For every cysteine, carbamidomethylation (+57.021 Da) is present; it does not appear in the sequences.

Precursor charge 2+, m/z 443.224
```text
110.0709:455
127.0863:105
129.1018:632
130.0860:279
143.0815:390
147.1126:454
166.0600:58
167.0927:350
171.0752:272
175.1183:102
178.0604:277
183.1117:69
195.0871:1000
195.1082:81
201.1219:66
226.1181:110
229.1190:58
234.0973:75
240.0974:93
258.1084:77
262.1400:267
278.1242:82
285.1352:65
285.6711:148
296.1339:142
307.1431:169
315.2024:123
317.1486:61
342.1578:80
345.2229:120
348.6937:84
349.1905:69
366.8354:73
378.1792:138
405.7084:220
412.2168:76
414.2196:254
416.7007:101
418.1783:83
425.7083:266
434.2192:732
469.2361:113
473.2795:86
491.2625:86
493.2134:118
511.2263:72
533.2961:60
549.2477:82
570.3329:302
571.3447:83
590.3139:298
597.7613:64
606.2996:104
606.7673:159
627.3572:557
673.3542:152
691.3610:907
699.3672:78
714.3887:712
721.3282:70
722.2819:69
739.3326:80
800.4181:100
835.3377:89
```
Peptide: GHTGGTLDK
Probability correct: 0.99
Calculated mass: 884.4352 Da
Explained intensity: 52%
Residues the ladder does not order: G1-H2, G5-T6
Ions assigned: 147.1126 (y1) | 262.1400 (y2) | 533.2961 (y5) | 590.3139 (y6) | 691.3610 (y7) | 195.0871 (b2) | 296.1339 (b3) | 511.2263 (b6) | 739.3326 (b8) | 129.1018 (y1-H2O) | 130.0860 (y1-NH3) | 673.3542 (y7-H2O) | 405.7084 (y8-H2O++) | 278.1242 (b3-H2O) | 493.2134 (b6-H2O) | 606.2996 (b7-H2O) | 721.3282 (b8-H2O) | 167.0927 (a2) | 434.2192 (precursor-H2O++) | 201.1219 (int(LD-CO)) | 229.1190 (int(LD)) | 110.0709 (imm(H))

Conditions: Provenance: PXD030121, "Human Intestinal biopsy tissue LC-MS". Material from Homo sapiens was analysed. Sample details: material: colon biopsy tissue; clinical group: severe ulcerative colitis; treatment: none (no infliximab history). The peptides result from digestion with trypsin. Which instrument and fragmentation? Orbitrap Exploris 480 and HCD.